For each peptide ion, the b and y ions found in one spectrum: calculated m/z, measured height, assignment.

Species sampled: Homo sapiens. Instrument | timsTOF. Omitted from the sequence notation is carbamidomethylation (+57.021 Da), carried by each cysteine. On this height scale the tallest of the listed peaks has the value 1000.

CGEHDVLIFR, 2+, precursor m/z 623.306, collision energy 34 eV
mz 548.355 abund 1000 <y4>; mz 599.188 abund 700 <b5>; mz 647.424 abund 800 <y5>; mz 698.256 abund 737 <b6>;
mz 762.451 abund 888 <y6>; mz 899.510 abund 850 <y7>; mz 1028.552 abund 350 <y8>

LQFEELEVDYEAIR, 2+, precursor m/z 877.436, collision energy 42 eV
mz 359.240 abund 882 <y3>; mz 389.218 abund 336 <b3>; mz 488.283 abund 538 <y4>; mz 518.261 abund 739 <b4>;
mz 647.304 abund 84 <b5>; mz 651.346 abund 185 <y5>; mz 766.373 abund 1000 <y6>; mz 865.441 abund 428 <y7>;
mz 889.430 abund 302 <b7>; mz 994.484 abund 933 <y8>; mz 1107.568 abund 840 <y9>; mz 1236.611 abund 378 <y10>;
mz 1365.653 abund 462 <y11>; mz 1395.631 abund 412 <b11>; mz 1512.722 abund 496 <y12>

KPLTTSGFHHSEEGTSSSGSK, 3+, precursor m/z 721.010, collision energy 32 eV
mz 339.239 abund 856 <b3>; mz 552.262 abund 648 <y6>; mz 596.757 abund 72 <y12^2>; mz 661.828 abund 536 <b12^2>;
mz 710.332 abund 328 <y8>; mz 726.349 abund 248 <b13^2>; mz 805.384 abund 480 <b15^2>; mz 832.456 abund 384 <b8>;
mz 839.374 abund 1000 <y9>; mz 861.372 abund 312 <y17^2>; mz 911.896 abund 464 <y18^2>; mz 968.417 abund 440 <y10>;
mz 968.438 abund 72 <y19^2>; mz 969.515 abund 208 <b9>; mz 1007.959 abund 432 <b20^2>; mz 1016.964 abund 440 <y20^2>;
mz 1055.449 abund 184 <y11>; mz 1476.635 abund 200 <y14>

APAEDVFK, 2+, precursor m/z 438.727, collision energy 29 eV
mz 294.181 abund 524 <y2>; mz 369.177 abund 791 <b4>; mz 393.250 abund 352 <y3>; mz 484.204 abund 990 <b5>;
mz 637.319 abund 600 <y5>; mz 708.356 abund 1000 <y6>; mz 805.409 abund 686 <y7>

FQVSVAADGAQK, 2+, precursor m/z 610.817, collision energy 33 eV
mz 276.134 abund 532 <b2>; mz 346.208 abund 234 <y3>; mz 375.203 abund 366 <b3>; mz 403.230 abund 590 <y4>;
mz 462.235 abund 273 <b4>; mz 518.257 abund 278 <y5>; mz 561.303 abund 312 <b5>; mz 589.294 abund 44 <y6>;
mz 660.331 abund 912 <y7>; mz 759.400 abund 483 <y8>; mz 846.432 abund 620 <y9>; mz 945.500 abund 1000 <y10>;
mz 946.463 abund 268 <b10>

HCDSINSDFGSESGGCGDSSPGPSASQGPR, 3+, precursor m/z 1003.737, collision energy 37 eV
mz 272.172 abund 456 <y2>; mz 457.252 abund 404 <y4>; mz 477.244 abund 618 <y10^2>; mz 500.156 abund 206 <b4>;
mz 520.760 abund 419 <y11^2>; mz 544.284 abund 1000 <y5>; mz 615.321 abund 544 <y6>; mz 727.283 abund 353 <b6>;
mz 787.337 abund 831 <y17^2>; mz 799.406 abund 801 <y8>; mz 814.315 abund 184 <b7>; mz 830.853 abund 390 <y18^2>;
mz 856.427 abund 500 <y9>; mz 929.342 abund 66 <b8>; mz 953.480 abund 551 <y10>; mz 985.350 abund 493 <b19^2>;
mz 1028.866 abund 897 <b20^2>; mz 1040.512 abund 331 <y11>; mz 1076.410 abund 360 <b9>; mz 1077.392 abund 434 <b21^2>;
mz 1133.432 abund 279 <b10>; mz 1233.464 abund 669 <b25^2>; mz 1299.592 abund 331 <y14>; mz 1550.581 abund 309 <b15>

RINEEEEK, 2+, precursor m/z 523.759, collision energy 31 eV
mz 384.235 abund 770 <b3>; mz 405.198 abund 816 <y3>; mz 513.278 abund 414 <b4>; mz 642.321 abund 678 <b5>;
mz 771.363 abund 919 <b6>; mz 890.410 abund 828 <y7>; mz 900.406 abund 1000 <b7>

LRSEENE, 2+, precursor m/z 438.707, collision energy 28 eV
mz 270.192 abund 177 <b2>; mz 357.224 abund 244 <b3>; mz 486.267 abund 348 <b4>; mz 615.310 abund 1000 <b5>;
mz 729.353 abund 250 <b6>; mz 763.322 abund 156 <y6>

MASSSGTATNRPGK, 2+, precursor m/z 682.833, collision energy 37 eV
mz 301.187 abund 217 <y3>; mz 571.331 abund 728 <y5>; mz 622.250 abund 391 <b7>; mz 672.379 abund 652 <y6>;
mz 693.287 abund 239 <b8>; mz 743.416 abund 413 <y7>; mz 794.335 abund 109 <b9>; mz 844.464 abund 565 <y8>;
mz 901.485 abund 696 <y9>; mz 988.517 abund 413 <y10>; mz 1075.549 abund 685 <y11>; mz 1162.581 abund 1000 <y12>;
mz 1233.618 abund 913 <y13>

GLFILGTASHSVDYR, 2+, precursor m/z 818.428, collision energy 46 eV
mz 318.181 abund 258 <b3>; mz 338.182 abund 1000 <y2>; mz 431.265 abund 536 <b4>; mz 453.209 abund 93 <y3>;
mz 544.349 abund 691 <b5>; mz 552.278 abund 93 <y4>; mz 639.310 abund 247 <y5>; mz 776.369 abund 670 <y6>;
mz 863.401 abund 701 <y7>; mz 934.438 abund 948 <y8>; mz 1035.485 abund 825 <y9>; mz 1092.507 abund 907 <y10>;
mz 1205.591 abund 546 <y11>; mz 1318.675 abund 412 <y12>

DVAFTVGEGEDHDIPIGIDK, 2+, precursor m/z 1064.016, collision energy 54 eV
mz 286.140 abund 617 <b3>; mz 432.245 abund 585 <y4>; mz 433.208 abund 351 <b4>; mz 534.256 abund 968 <b5>;
mz 642.382 abund 1000 <y6>; mz 755.466 abund 638 <y7>; mz 870.493 abund 649 <y8>; mz 1120.479 abund 128 <b11>;
mz 1122.579 abund 681 <y10>; mz 1372.565 abund 809 <b13>; mz 1494.707 abund 426 <y14>

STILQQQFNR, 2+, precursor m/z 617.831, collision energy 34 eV
mz 415.255 abund 1000 <b4>; mz 436.230 abund 724 <y3>; mz 564.289 abund 543 <y4>; mz 692.347 abund 838 <y5>;
mz 820.406 abund 105 <y6>; mz 933.490 abund 838 <y7>; mz 1060.542 abund 95 <b9>

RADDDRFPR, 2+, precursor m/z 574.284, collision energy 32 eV
mz 272.172 abund 636 <y2>; mz 343.172 abund 748 <b3>; mz 419.240 abund 1000 <y3>; mz 458.199 abund 561 <b4>;
mz 573.226 abund 636 <b5>; mz 575.341 abund 542 <y4>; mz 690.368 abund 813 <y5>; mz 729.327 abund 645 <b6>;
mz 991.459 abund 299 <y8>